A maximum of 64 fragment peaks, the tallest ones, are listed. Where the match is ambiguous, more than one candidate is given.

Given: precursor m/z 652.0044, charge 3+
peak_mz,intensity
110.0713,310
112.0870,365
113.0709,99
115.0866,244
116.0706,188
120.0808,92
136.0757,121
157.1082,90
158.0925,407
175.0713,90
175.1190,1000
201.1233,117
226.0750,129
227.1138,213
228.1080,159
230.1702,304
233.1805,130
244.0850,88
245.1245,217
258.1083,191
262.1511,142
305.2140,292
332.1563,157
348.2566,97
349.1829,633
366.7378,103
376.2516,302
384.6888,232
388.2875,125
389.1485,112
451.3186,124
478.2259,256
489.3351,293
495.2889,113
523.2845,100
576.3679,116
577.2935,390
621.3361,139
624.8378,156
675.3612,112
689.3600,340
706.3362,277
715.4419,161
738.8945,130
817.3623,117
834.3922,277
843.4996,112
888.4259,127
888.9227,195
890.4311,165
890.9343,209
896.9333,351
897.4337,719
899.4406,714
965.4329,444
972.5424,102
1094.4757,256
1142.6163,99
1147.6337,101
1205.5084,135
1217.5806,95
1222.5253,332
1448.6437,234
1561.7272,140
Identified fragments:
112.0870	imm(R-NH3)
157.1082	y1-H2O
158.0925	y1-NH3
175.0713	internal SS
175.1190	y1
201.1233	internal LS
245.1245	y2-NH3
258.1083	internal QE
262.1511	y2
305.2140	whole tag
332.1563	y3-NH3
348.2566	a1
349.1829	y3
366.7378	b4++
376.2516	b1
389.1485	internal QEM
478.2259	y4
489.3351	b2
495.2889	b6++
576.3679	b3
577.2935	y5
624.8378	b8++
689.3600	b9++
706.3362	y6
715.4419	b4-NH3
738.8945	b10++
817.3623	y7-NH3
834.3922	y7
843.4996	b5-NH3
965.4329	y8
972.5424	b6-NH3
1094.4757	y9
1205.5084	y10-NH3
1222.5253	y10
1448.6437	y12-NH3
1561.7272	y13-NH3
Best candidate: [TMTpro]-ALSRQEMQEVQ[Deamidated]SSR, 99%
Chemical formula: C73[13C]7H137N23[15N]2O29S
Calculated monoisotopic mass: 1952.9910 Da
Bonds covered: 13 of 13
From protein: Heterogeneous nuclear ribonucleoproteins A2/B1 (HNRNPA2B1, P22626)
Organism: Homo sapiens

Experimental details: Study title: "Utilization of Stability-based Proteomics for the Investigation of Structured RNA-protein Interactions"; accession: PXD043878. The material is from Homo sapiens. Recorded for this sample: strain: LNCaP; material: nuclear lysate. The proteins had been digested by trypsin. The spectra come from Orbitrap Exploris 480, and fragmentation was by HCD.